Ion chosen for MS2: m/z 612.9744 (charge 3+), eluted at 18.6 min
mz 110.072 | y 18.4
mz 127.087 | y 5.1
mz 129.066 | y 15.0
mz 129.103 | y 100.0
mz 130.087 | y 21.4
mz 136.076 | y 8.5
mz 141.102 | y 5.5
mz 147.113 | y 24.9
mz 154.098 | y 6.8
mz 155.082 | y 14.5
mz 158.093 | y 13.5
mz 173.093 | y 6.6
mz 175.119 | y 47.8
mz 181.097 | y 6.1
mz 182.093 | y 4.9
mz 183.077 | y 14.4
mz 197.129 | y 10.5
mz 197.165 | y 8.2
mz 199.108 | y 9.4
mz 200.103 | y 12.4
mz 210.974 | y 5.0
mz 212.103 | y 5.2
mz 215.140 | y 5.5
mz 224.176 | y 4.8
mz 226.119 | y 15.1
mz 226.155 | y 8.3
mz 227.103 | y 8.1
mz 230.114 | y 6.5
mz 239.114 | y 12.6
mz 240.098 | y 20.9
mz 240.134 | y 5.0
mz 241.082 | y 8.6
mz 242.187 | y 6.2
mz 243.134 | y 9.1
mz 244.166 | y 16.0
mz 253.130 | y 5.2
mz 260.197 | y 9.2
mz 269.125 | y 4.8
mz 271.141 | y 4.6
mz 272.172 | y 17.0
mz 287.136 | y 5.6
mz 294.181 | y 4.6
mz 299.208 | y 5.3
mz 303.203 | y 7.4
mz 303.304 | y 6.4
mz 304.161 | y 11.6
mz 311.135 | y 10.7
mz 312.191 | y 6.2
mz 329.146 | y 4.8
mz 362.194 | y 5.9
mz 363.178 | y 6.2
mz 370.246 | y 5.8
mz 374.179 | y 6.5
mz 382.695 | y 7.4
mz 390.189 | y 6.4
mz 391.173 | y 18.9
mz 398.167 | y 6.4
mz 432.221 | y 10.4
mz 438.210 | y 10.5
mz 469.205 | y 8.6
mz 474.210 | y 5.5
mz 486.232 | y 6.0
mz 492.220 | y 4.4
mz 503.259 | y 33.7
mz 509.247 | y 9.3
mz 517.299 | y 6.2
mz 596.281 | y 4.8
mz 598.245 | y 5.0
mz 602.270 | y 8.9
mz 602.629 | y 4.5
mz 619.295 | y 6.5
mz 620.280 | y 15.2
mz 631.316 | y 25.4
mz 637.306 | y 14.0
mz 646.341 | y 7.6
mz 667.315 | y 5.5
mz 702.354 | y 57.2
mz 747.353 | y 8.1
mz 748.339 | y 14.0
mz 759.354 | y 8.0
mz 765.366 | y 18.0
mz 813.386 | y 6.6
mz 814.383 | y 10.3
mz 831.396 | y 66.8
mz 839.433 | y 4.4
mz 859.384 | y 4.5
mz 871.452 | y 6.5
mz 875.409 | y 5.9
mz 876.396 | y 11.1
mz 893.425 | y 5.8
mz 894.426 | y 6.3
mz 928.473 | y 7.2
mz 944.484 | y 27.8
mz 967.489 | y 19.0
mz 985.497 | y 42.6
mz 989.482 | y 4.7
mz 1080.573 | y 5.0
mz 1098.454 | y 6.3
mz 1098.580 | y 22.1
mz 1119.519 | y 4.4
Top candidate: QAAHTQQQLEAQAQER
P(correct): 0.99
Molecular formula: C74H121N27O28 | Calculated monoisotopic mass: 1835.8874 Da | Backbone bonds with an ion: 13 of 15 | Protein match: Pericentrin (Pcnt, P48725) | Position in protein: 2455-2470 | Observed mass: 1835.901 Da | Residues the ladder does not order: Q1-A2, H4-T5
Interpreted peaks:
* 110.072 = imm. H
* 158.093 = y1-17
* 175.119 = y1
* 182.093 = b2-18
* 183.077 = b2-17
* 200.103 = b2
* 212.103 = TQ-18 internal
* 215.140 = LE-28 internal
* 230.114 = TQ internal
* 239.114 = HT internal
* 243.134 = LE internal
* 253.130 = b3-18
* 271.141 = b3
* 287.136 = y2-17
* 304.161 = y2
* 311.135 = EAQ-18 internal
* 329.146 = EAQ internal
* 374.179 = b7-18^2+
* 390.189 = b4-18
* 391.173 = b4-17
* 432.221 = y3
* 438.210 = b8-18^2+
* 486.232 = y4-17
* 492.220 = b5-17
* 503.259 = y4
* 509.247 = b5
* 619.295 = b6-18
* 620.280 = b6-17
* 631.316 = y5
* 637.306 = b6
* 702.354 = y6
* 747.353 = b7-18
* 748.339 = b7-17
* 765.366 = b7
* 813.386 = y7-18
* 831.396 = y7
* 875.409 = b8-18
* 876.396 = b8-17
* 893.425 = b8
* 894.426 = b8 isotope
* 944.484 = y8
* 989.482 = b9-17

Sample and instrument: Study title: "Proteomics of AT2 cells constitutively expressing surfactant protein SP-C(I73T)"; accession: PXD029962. Taxon: Mus musculus. The protease used was trypsin. The measurements used Q Exactive HF as the mass spectrometer and HCD for fragmentation.